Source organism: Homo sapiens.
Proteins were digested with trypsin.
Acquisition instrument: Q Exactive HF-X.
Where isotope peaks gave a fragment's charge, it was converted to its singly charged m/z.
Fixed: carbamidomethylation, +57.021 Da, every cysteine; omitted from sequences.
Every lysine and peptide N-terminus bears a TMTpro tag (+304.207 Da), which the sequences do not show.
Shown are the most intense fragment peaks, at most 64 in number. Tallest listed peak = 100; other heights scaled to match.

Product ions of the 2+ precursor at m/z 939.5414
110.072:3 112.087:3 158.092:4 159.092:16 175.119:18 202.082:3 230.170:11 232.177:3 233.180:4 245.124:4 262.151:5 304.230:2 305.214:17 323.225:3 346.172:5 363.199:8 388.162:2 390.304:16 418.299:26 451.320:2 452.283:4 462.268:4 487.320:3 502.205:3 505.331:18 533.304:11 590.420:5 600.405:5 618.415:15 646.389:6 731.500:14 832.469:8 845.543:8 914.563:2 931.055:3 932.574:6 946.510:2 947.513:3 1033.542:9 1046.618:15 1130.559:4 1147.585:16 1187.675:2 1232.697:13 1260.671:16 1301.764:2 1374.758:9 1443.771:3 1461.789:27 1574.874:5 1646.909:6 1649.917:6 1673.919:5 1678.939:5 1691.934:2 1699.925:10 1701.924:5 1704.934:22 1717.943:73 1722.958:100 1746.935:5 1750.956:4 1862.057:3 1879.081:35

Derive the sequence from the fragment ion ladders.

The precursor m/z of 939.5414 at charge 2+ translates to a neutral mass of 1877.068 Da.

Here is the y series, read from the C-terminus and starting from water plus a proton (19.018):
y1 175.119: +156.101 = R
y2 262.151: +87.032 = S
y3 363.199: +101.048 = T
y4 462.268: +99.069 = V
y5 533.304: +71.036 = A
y6 646.389: +113.085 = L/I
y7 832.469: +186.080 = W
y8 946.510: +114.041 = N
y9 1033.542: +87.032 = S
y10 1147.585: +114.043 = N
y11 1260.671: +113.086 = L/I
From the last y ion up to MH+: 617.40 = a stretch of undetermined residues

b series, reading in from the N-terminus, initial value a proton (1.007):
b1 418.299: +417.292 = L/I with the terminal +304.21
b2 505.331: +87.032 = S
b3 618.415: +113.084 = L/I
b4 731.500: +113.085 = L/I
b5 845.543: +114.043 = N
b6 932.574: +87.031 = S
b7 1046.618: +114.044 = N
b8 1232.697: +186.079 = W

LSLLNSNWIAVTSR is the matched peptide, and its calculated mass is 1877.070 Da. These steps cannot tell L from I.

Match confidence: 99%
Identified fragments: 112.087: Imm-R-NH3, 158.092: y1-NH3, 159.092: Imm-W, 175.119: y1, 202.082: internal-NS, 245.124: y2-NH3, 262.151: y2, 305.214: whole tag, 346.172: y3-NH3, 363.199: y3, 388.162: internal-SNW, 390.304: a1, 418.299: b1, 462.268: y4, 487.320: b2-H2O, 502.205: internal-NSNW, 505.331: b2, 533.304: y5, 590.420: a3, 600.405: b3-H2O, 618.415: b3, 646.389: y6, 731.500: b4, 832.469: y7, 845.543: b5, 914.563: b6-H2O, 932.574: b6, 946.510: y8, 1033.542: y9, 1046.618: b7, 1130.559: y10-NH3, 1147.585: y10, 1232.697: b8, 1260.671: y11, 1443.771: y13-NH3